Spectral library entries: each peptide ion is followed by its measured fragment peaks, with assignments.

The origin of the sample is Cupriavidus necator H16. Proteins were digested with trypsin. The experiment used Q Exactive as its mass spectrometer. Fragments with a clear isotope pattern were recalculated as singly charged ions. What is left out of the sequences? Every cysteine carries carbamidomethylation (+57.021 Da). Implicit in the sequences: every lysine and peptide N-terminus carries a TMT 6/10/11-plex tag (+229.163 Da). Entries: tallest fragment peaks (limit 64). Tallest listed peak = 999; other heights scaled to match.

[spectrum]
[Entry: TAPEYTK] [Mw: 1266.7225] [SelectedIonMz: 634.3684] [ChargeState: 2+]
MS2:
    110.07 <10>
    141.10 <11>
    155.13 <15>
    156.12 <14>
    173.15 <127>
    186.15 <63>
    199.11 <18>
    227.10 <44>
    230.17 <415> intact tag
    259.20 <10>
    287.19 <55>
    303.22 <98> a1
    313.21 <15>
    315.26 <14>
    323.21 <12>
    330.24 <28>
    331.22 <269> b1
    343.26 <20>
    358.23 <24>
    374.26 <104> a2
    376.28 <127> y1
    384.25 <40> b2-H2O
    390.17 <15> int. PEY
    402.26 <257> b2
    477.33 <99> y2
    485.27 <16>
    600.36 <27> a4
    628.35 <79> b4
    640.39 <125> y3
    711.37 <27>
    712.37 <47>
    751.42 <11> y4-H2O
    763.42 <32> a5
    769.43 <39> y4
    783.40 <13>
    791.42 <47> b5
    864.47 <11> a6
    866.49 <352> y5
    892.46 <29> b6
    910.47 <26>
    937.52 <119> y6
    1038.57 <57>
    1064.58 <11>
    1069.59 <23>
    1077.58 <13>
    1094.60 <58>
    1112.61 <531>
    1223.71 <47>
    1249.72 <40>
    1267.74 <999> prec
Assignment confidence: 99%

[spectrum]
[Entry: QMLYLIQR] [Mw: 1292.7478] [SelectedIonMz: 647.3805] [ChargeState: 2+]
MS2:
    101.07 <87> imm(Q)
    102.06 <75>
    104.05 <71> imm(M)
    110.07 <180>
    112.09 <81> imm(R-NH3)
    115.09 <50>
    116.07 <65>
    120.08 <554>
    136.08 <359> imm(Y)
    141.10 <53>
    143.12 <51>
    155.13 <53>
    158.09 <116> y1-NH3
    159.09 <136>
    169.10 <82>
    173.15 <153>
    175.12 <636> y1
    186.15 <115>
    201.12 <46>
    230.17 <999> intact tag
    247.20 <51>
    272.17 <142>
    273.21 <70>
    286.15 <94> y2-NH3
    301.21 <124>
    303.18 <46> y2
    315.26 <56>
    330.24 <84> a1
    343.26 <114>
    345.20 <51>
    358.23 <168> b1
    376.28 <244>
    439.27 <53>
    447.32 <85>
    456.30 <61>
    463.31 <152>
    473.33 <72>
    489.27 <147> b2
    561.28 <74>
    570.31 <87>
    602.36 <244> b3
    610.38 <63>
    643.38 <49>
    681.42 <54>
    692.41 <67> y5
    697.44 <90>
    701.41 <61>
    717.37 <65>
    765.42 <317> b4
    805.50 <68> y6
    868.61 <66>
    871.49 <129>
    878.50 <230> b5
    895.58 <86>
    936.54 <112> y7
    991.59 <50> b6
    1026.50 <54>
    1043.54 <198>
    1064.60 <65>
    1139.64 <653>
    1241.67 <68>
    1293.76 <964> prec
    1369.73 <126>
    1784.06 <145>
Assignment confidence: 99%

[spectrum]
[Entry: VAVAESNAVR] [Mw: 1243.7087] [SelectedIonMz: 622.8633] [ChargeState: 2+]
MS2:
    101.07 <48>
    102.06 <50> imm(E)
    110.07 <114>
    112.09 <81> imm(R-NH3)
    116.07 <39>
    120.08 <36>
    136.08 <88>
    141.10 <33>
    143.12 <95>
    153.10 <142>
    158.09 <241> y1-NH3
    159.09 <30>
    165.08 <48>
    167.09 <203>
    169.10 <45>
    171.11 <32>
    173.15 <90>
    175.12 <427> y1
    183.09 <51>
    186.09 <78>
    186.15 <67>
    216.10 <34>
    229.09 <47>
    230.15 <100>
    230.17 <648> intact tag
    244.11 <52>
    255.11 <36>
    257.16 <32> y2-NH3
    258.15 <70>
    272.11 <80>
    301.25 <129> a1
    304.16 <58>
    329.24 <127> b1
    333.70 <45>
    345.20 <67>
    376.28 <163>
    400.28 <98> b2
    477.33 <38>
    499.35 <81> b3
    500.31 <67>
    546.30 <63> y5
    570.38 <77> b4
    580.37 <50>
    689.40 <60>
    694.39 <81>
    699.42 <75> b5
    746.38 <53> y7
    759.38 <50>
    786.46 <49> b6
    815.43 <98>
    816.43 <231>
    845.44 <43> y8
    900.50 <39> b7
    916.49 <159> y9
    971.54 <42> b8
    989.47 <67>
    1015.56 <41>
    1060.51 <48>
    1069.54 <65>
    1087.51 <112>
    1089.60 <370>
    1094.54 <40>
    1129.57 <81>
    1244.72 <999> prec
Assignment confidence: 99%

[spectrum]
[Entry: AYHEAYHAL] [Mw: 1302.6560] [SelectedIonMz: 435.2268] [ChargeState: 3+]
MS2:
    100.11 <67>
    102.06 <44> imm(E)
    110.07 <999> imm(H)
    112.09 <11>
    120.08 <17>
    132.10 <64> y1
    136.08 <89> imm(Y)
    143.12 <15>
    157.13 <14>
    158.09 <16>
    167.09 <17>
    175.12 <45>
    181.11 <12> int. HA-CO
    201.09 <12> int. EA
    203.14 <27> y2
    209.10 <34> int. HA
    227.11 <12>
    230.17 <123> intact tag
    255.14 <14>
    273.14 <28> int. YH-CO
    273.21 <35> a1
    301.13 <25> int. YH
    301.21 <138> b1
    317.19 <16>
    340.20 <26> y3
    354.16 <11>
    359.21 <10>
    372.17 <34> int. AYH
    376.28 <33>
    400.28 <15>
    455.21 <12>
    458.28 <12>
    464.27 <202> b2
    473.22 <13>
    501.21 <20> int. YHEA
    513.36 <31>
    515.35 <16>
    559.44 <10>
    573.34 <123> a3
    573.86 <13>
    587.32 <25>
    601.33 <191> b3
    658.36 <24>
    702.38 <63> a4
    716.50 <18>
    730.38 <320> b4
    743.44 <39>
    755.41 <18>
    773.42 <26> a5
    783.40 <16> b5-H2O
    801.41 <330> b5
    918.47 <10>
    936.48 <56> a6
    945.56 <49>
    964.47 <56> b6
    985.65 <35>
    992.59 <20>
    994.58 <19>
    1055.53 <15>
    1073.54 <90>
    1073.66 <11>
    1130.68 <19>
    1147.70 <157>
    1302.83 <180>
Assignment confidence: 99%

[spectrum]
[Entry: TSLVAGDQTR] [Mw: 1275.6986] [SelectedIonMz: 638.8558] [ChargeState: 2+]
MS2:
    101.07 <37> imm(Q)
    110.07 <23>
    112.09 <36> imm(R-NH3)
    116.07 <24>
    120.08 <24>
    136.08 <17>
    144.08 <17>
    155.13 <20>
    156.12 <21>
    158.09 <67> y1-NH3
    173.06 <13>
    173.15 <97>
    175.12 <196> y1
    177.10 <24>
    186.15 <65>
    230.17 <469> intact tag
    244.09 <30> int. AGD
    259.14 <44> y2-NH3
    276.17 <32> y2
    287.19 <32>
    301.21 <20>
    303.23 <47> a1
    331.22 <73> b1
    344.22 <14>
    369.19 <16>
    376.28 <55>
    377.24 <21>
    386.22 <25> y3-H2O
    387.20 <23> y3-NH3
    390.26 <17> a2
    393.24 <86>
    400.24 <15> b2-H2O
    404.23 <265> y3
    418.25 <86> b2
    503.34 <45> a3
    506.32 <39>
    513.33 <17> b3-H2O
    531.34 <126> b3
    576.28 <16> y5
    593.37 <14>
    602.41 <21> a4
    621.35 <52>
    630.41 <145> b4
    647.31 <54> y6
    701.44 <74> b5
    729.47 <30>
    746.38 <47> y7
    758.46 <33> b6
    859.47 <32> y8
    873.49 <161> b7
    946.50 <82> y9
    1001.55 <26> b8
    1047.55 <60>
    1061.66 <21>
    1077.56 <28>
    1098.77 <26>
    1104.57 <44>
    1120.76 <108>
    1121.59 <453>
    1215.78 <38>
    1232.68 <57>
    1258.70 <49>
    1275.88 <305>
    1276.71 <999> prec
Assignment confidence: 99%